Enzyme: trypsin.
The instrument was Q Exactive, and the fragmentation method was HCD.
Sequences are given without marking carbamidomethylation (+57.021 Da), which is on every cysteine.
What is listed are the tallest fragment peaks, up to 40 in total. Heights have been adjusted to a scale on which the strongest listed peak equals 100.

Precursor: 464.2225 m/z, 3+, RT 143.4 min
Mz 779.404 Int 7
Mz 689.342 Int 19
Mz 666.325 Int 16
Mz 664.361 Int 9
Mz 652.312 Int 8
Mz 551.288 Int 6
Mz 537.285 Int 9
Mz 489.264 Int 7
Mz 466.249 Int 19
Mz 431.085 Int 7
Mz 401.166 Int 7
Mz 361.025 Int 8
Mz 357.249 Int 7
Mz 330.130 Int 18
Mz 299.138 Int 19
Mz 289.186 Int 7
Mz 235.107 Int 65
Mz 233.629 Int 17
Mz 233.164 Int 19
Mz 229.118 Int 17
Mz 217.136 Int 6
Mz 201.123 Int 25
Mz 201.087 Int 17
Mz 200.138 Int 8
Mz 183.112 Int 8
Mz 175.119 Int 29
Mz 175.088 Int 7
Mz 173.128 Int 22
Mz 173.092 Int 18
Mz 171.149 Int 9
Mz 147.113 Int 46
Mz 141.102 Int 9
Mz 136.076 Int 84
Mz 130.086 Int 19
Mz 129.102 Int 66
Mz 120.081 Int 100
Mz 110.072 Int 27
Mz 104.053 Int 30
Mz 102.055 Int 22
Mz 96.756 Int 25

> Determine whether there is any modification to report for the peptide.
Negative.

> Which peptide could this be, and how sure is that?
AEEAVAMAEEAAAK
Match probability: 99%

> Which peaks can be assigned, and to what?
147.11: y1 +K
289.19: y3 +AA
489.26: y5 +EA
689.34: y7 +AE
201.09: b2 +AE
330.13: b3 +E
401.17: b4 +A
129.10: y1-18
130.09: y1-17
200.14: y2-18
201.12: y2-17
173.09: a2
102.06: immonium E
104.05: immonium M

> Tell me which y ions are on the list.
y1, y3, y5 and y7.

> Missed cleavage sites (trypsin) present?
No, none.